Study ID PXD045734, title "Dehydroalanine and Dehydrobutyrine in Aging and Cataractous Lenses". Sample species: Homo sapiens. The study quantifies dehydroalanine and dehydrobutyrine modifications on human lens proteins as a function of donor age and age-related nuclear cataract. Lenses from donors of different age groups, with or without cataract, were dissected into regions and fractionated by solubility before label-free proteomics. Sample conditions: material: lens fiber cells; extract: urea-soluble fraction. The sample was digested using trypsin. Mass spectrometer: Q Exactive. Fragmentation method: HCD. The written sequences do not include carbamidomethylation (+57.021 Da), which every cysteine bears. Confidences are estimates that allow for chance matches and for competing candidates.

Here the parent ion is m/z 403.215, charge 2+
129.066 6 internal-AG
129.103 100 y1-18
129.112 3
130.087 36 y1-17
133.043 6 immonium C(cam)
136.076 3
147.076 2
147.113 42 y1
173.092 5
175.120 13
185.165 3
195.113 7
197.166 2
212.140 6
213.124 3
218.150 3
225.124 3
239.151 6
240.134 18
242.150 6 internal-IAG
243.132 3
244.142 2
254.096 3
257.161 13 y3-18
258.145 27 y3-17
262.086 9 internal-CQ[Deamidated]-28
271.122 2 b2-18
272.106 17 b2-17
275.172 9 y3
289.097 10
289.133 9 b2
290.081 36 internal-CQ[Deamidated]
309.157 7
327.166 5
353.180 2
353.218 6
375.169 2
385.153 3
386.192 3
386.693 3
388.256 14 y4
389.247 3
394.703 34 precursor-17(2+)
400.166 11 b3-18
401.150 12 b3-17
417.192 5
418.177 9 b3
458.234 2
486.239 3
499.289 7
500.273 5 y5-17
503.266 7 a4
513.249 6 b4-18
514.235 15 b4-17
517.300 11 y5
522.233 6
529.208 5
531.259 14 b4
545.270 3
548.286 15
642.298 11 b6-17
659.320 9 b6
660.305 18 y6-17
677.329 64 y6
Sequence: KCQ[Deamidated]IAGK
Assignment confidence: 0.65
Also possible: KCIQ[Deamidated]AGK (0.10); another sequence or form (0.25)
Measured neutral mass: 804.415 Da